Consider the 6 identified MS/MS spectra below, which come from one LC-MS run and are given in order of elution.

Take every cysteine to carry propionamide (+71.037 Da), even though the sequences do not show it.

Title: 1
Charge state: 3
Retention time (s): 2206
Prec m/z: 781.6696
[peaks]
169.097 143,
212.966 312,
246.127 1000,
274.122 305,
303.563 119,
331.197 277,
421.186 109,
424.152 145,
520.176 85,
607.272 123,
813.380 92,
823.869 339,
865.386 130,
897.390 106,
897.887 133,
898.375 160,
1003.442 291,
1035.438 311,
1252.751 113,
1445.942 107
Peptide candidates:
1) CVFEM[Oxidation]PNENDKLNDM[Oxidation]EPSK 0.90
Modifications: oxidation on M5 and oxidation on M15
Mass error: +0.2 ppm
Protein: Vesicle-associated membrane protein-associated protein A (VAPA, Q0VCY1)
Position in protein: 128-146
Peak labels:
246.127 → a2
274.122 → b2
331.197 → y3
421.186 → b3
424.152 → internal FEM[Oxidation]
607.272 → y5
823.869 → y14++
865.386 → y15-CH4SO++
897.390 → y15++
897.887 → y15++ 13C
1003.442 → y17-CH4SO++
1035.438 → y17++

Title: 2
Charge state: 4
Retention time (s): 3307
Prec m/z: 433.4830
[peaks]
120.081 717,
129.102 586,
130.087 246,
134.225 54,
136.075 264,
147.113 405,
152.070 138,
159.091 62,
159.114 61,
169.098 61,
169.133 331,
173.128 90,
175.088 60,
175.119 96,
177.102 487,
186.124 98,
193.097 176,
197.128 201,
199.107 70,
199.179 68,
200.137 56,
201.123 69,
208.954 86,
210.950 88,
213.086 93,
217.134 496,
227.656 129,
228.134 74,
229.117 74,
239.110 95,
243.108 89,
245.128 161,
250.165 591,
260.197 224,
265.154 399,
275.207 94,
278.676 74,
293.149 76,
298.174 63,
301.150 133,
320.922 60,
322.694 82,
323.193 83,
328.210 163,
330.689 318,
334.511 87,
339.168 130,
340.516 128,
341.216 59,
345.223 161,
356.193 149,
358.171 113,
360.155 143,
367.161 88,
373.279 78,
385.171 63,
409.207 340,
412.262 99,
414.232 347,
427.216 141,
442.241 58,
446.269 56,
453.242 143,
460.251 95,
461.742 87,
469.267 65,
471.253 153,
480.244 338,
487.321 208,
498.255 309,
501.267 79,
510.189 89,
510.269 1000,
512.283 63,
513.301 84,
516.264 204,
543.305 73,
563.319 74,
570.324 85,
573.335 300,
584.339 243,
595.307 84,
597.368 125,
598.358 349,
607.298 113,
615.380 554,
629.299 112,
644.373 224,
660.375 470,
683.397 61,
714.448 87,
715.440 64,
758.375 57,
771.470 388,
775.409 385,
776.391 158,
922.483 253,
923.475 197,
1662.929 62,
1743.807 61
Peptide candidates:
1) ETITAPVPFDFTHKK 0.99
Modifications: none
Mass error: -0.6 ppm
Protein: Elongation factor G, mitochondrial (GFM1, A0AAA9TGR1)
Position in protein: 535-549
Peak labels:
120.081 → F immonium
129.102 → y1-H2O
130.087 → y1-NH3
147.113 → y1
213.086 → b2-H2O
275.207 → y2
330.689 → y5++
340.516 → y8+++
360.155 → internal PFD
412.262 → y3
427.216 → b4-H2O
461.742 → y7++
498.255 → b5-H2O
501.267 → y8-H2O++
510.269 → y8++
516.264 → b5
595.307 → b6-H2O
660.375 → y5
758.375 → y6-NH3
775.409 → y6
922.483 → y7

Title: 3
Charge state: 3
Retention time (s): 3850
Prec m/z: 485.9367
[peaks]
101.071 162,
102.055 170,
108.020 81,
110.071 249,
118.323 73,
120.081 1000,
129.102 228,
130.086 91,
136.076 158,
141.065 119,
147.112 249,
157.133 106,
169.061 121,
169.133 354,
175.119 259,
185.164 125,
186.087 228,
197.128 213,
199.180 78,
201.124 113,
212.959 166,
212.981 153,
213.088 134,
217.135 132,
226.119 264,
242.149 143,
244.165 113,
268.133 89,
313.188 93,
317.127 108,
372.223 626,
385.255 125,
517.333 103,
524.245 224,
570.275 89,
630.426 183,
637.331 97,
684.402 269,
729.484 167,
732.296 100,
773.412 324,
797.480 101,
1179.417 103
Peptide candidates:
1) ANMIASALAQIPQK 0.90
Modifications: none
Mass error: -2.2 ppm
Protein: UDP-glucuronosyltransferase (LOC100138004, E1BBB3)
Position in protein: 323-336
Peak labels:
101.071 → Q immonium
129.102 → y1-H2O
130.086 → y1-NH3
147.112 → y1
169.061 → b2-NH3
186.087 → b2
313.188 → internal LAQ
317.127 → b3
372.223 → y3
684.402 → y6
797.480 → y7

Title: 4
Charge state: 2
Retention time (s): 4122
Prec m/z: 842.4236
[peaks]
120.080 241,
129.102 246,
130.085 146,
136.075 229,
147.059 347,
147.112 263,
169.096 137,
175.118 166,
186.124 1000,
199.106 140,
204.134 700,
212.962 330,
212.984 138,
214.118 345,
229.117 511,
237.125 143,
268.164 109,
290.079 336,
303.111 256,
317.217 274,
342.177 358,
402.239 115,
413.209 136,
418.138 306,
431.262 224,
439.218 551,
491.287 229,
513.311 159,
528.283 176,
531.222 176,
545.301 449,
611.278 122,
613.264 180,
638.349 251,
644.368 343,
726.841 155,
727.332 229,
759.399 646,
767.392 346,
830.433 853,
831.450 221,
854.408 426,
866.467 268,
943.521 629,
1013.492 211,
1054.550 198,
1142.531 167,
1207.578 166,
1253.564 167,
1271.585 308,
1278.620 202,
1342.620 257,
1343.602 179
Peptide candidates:
1) [Gln->pyro-Glu]-QVIDCQLADVNNIGK 0.99
Modifications: cyclisation to pyroglutamate on the N-terminus
Mass error: +1.7 ppm
Protein: Cytosol aminopeptidase (LAP3, P00727)
Position in protein: 441-455
Peak labels:
129.102 → y1-H2O
130.085 → y1-NH3
147.112 → y1
186.124 → y2-H2O
204.134 → y2
229.117 → internal ID
290.079 → internal DC
303.111 → internal CQ
317.217 → y3
418.138 → internal DCQ
431.262 → y4
439.218 → b4
528.283 → y5-NH3
531.222 → internal IDCQ
545.301 → y5
613.264 → b5
644.368 → y6
759.399 → y7
830.433 → y8
854.408 → b7
943.521 → y9
1054.550 → y10-NH3
Another precursor seems to contribute: NVQAEEM[Oxidation]VEFSSGLK [z=2] - b2 214.118, b3 342.177, y6 638.349, y7 767.392, y8 866.467, y9 1013.492, y10 1142.531, y11 1271.585, y12 1342.620

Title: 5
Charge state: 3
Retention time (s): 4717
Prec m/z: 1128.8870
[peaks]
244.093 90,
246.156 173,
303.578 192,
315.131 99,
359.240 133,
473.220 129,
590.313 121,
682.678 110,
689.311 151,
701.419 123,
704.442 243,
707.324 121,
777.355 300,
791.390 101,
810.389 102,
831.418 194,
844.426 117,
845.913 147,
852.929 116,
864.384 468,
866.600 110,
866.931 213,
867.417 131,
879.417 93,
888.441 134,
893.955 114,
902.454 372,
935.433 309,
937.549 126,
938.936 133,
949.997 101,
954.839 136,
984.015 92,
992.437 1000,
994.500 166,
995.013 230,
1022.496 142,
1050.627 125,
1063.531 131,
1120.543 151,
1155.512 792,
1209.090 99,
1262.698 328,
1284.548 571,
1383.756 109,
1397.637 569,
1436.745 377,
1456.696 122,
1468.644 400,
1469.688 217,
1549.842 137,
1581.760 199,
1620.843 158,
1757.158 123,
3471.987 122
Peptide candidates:
1) VLGAHILGPGAGEM[Oxidation]VNEAALALEYGASCEDIAR 0.90
Modifications: oxidation on M14
Mass error: -2.9 ppm
Protein: Dihydrolipoyl dehydrogenase, mitochondrial (DLD, F1N206)
Position in protein: 450-482
Peak labels:
244.093 → internal NE
246.156 → y2
315.131 → internal NEA
359.240 → y3
704.442 → b7
777.355 → y6
791.390 → y14++
831.418 → b17++
864.384 → y7
866.931 → b18++
893.955 → b19-NH3++
902.454 → b19++
935.433 → y8
949.997 → b20-H2O++
992.437 → y9
994.500 → b21++
1155.512 → y10
1284.548 → y11
1397.637 → y12
1581.760 → y14
Another precursor seems to contribute: TIEEYAICPDLHVDLGVLGK [z=2] - b4 473.220, y7 701.419, b6 707.324, y9 937.549, y10 1050.627, y13 1436.745, y14 1549.842

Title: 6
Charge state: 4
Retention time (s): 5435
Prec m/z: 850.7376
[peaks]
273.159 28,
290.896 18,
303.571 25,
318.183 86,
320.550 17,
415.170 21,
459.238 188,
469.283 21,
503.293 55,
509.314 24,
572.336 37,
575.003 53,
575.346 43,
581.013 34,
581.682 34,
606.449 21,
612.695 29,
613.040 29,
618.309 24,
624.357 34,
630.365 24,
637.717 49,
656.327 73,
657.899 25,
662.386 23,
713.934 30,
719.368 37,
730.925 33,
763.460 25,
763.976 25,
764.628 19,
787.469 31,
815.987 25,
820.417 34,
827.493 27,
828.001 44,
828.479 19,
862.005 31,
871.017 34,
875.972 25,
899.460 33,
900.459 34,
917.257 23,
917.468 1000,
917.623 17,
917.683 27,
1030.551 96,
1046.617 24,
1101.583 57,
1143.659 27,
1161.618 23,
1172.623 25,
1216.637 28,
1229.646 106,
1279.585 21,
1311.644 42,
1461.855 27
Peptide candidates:
1) GIFPPPLEKPTLAVIGLVQSLGAAIPTTDLQSR 0.90
Modifications: none
Mass error: +1.0 ppm
Protein: Flavin-containing monooxygenase 3 (FMO3, Q8HYJ9)
Position in protein: 355-387
Peak labels:
318.183 → b3
459.238 → y8++
503.293 → y4
656.327 → internal PTTDLQ
662.386 → internal PPPLEK
719.368 → y6
730.925 → b14++
787.469 → b15++
815.987 → b16++
820.417 → y7
899.460 → y8-H2O
900.459 → y8-H2O 13C
917.468 → y8
1030.551 → y9
1101.583 → y10
1172.623 → y11
1229.646 → y12

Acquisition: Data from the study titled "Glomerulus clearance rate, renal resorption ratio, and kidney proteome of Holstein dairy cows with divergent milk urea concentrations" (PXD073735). The biological source of the sample is Bos taurus. Sample details: strain: German Holstein; material: kidney cortex and medulla; medium: total mixed ration, 15% crude protein. The digesting enzyme was trypsin. For these measurements the instrument was Q Exactive HF.